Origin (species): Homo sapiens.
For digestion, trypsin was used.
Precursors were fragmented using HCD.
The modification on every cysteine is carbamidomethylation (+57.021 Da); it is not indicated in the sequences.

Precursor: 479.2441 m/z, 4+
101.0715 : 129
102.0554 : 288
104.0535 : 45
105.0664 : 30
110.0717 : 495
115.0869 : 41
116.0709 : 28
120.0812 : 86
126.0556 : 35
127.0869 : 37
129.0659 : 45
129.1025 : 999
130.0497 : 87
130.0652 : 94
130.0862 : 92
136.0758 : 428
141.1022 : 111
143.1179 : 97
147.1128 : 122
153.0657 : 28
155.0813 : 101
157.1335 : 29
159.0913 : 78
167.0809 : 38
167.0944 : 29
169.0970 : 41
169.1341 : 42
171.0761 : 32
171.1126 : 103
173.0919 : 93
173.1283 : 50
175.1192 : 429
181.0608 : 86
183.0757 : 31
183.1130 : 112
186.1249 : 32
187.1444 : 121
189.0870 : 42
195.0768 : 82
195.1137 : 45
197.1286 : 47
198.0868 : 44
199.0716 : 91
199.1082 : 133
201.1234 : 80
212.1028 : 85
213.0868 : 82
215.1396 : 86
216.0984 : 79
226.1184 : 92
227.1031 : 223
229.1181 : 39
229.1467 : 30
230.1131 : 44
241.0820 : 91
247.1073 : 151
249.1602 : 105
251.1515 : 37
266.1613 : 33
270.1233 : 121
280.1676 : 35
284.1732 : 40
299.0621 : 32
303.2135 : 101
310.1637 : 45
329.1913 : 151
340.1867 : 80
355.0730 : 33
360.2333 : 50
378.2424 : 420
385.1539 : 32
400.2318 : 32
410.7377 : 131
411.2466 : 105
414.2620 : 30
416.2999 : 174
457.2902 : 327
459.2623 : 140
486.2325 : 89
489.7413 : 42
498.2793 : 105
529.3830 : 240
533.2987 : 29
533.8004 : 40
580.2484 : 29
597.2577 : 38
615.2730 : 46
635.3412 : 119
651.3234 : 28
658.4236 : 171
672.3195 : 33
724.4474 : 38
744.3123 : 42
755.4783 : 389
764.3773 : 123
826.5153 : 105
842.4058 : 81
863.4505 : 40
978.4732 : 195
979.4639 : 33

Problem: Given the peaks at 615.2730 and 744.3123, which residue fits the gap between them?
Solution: The residue mass of glutamate (E) is 129.0426, which matches the gap of 129.0393.

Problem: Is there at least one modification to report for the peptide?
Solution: No.

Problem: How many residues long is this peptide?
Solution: It has 16 residues.

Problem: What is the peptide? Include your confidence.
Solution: {"KNQDEESQEAPELLKR": "high"}

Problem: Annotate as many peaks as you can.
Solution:
- y1+, 175.1192
- y6++, 378.2424
- y6+, 755.4783
- imm E, 102.0554
- y4+, 529.3830
- y3+, 416.2999
- y5+, 658.4236
- imm Q, 101.0715
- y7+, 826.5153
- y2+, 303.2135
- b2-NH3+, 226.1184
- b4+, 486.2325
- internal PEL, 340.1867
- b5+, 615.2730
- b6+, 744.3123
- y9-NH3++, 533.8004
- b5-H2O+, 597.2577
- b10++, 580.2484

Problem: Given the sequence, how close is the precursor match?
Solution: theoretical_mz=479.2445; error=-0.9 ppm.